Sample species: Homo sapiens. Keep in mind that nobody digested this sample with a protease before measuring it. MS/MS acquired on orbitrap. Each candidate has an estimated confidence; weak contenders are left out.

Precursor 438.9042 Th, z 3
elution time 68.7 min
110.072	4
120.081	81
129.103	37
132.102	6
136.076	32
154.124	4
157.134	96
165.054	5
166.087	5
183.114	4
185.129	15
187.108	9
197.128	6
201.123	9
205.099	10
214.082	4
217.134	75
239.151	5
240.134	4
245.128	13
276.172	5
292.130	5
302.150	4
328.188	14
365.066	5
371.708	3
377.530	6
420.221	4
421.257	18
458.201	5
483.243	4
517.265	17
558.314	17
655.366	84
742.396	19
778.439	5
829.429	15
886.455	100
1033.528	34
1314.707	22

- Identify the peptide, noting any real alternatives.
  ALPFGSSPHRVF
Est. probability: 99%
Alternative assignments: n/a

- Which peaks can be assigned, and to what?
  imm H 110.072, imm F 120.081, a2 157.134, y1 166.087, b2 185.129, internal FG 205.099, internal PF-CO 217.134, internal PF 245.128, internal FGS 292.130, internal PFG 302.150, y5²⁺ 328.188, y6²⁺ 371.708, y10³⁺ 377.530, y3 421.257, y9²⁺ 517.265, y4 558.314, y5 655.366, y6 742.396, y7 829.429, y8 886.455, y9 1033.528, parent 1314.707